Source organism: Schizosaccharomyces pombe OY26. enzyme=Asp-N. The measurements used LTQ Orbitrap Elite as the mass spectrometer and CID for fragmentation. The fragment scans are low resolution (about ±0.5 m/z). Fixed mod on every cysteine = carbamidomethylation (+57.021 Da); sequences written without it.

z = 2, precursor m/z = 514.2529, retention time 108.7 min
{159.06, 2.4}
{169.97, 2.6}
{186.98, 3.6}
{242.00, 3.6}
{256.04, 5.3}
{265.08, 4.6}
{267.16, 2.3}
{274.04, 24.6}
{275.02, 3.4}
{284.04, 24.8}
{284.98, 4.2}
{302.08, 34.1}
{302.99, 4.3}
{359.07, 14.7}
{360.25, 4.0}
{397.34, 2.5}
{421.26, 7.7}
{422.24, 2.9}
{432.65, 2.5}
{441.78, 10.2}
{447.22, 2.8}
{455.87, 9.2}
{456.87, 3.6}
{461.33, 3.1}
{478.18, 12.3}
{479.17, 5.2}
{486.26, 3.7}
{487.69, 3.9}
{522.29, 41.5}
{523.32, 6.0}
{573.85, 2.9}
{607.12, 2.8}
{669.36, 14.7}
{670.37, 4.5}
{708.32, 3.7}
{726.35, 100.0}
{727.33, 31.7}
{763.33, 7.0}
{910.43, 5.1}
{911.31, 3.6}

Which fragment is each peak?
159.06 is immonium W, 265.08 is y2, 274.04 is a2, 284.04 is b2-H2O, 302.08 is b2, 359.07 is b3, 360.25 is b3 iso1, 421.26 is y3, 422.24 is y3 iso1, 455.87 is b7++, 478.18 is a4, 522.29 is y4, 523.32 is y4 iso1, 607.12 is b5, 669.36 is y5, 670.37 is y5 iso1, 708.32 is y6-H2O, 726.35 is y6, 727.33 is y6 iso1, 763.33 is b6, 910.43 is b7, 911.31 is b7 iso1

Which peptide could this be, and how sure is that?
DWGFTRFV
Match confidence: high, 99%

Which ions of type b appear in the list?
b2, b3, b5, b6 and b7.

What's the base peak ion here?
For m/z 726.35, the assignment is y6: the last 6 residues (GFTRFV), charge 1+.

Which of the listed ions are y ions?
y2, y3, y4, y5 and y6.

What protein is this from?
Ubiquitin carboxyl-terminal hydrolase 15 (ubp15, Q9UTT1), residues 169 to 176.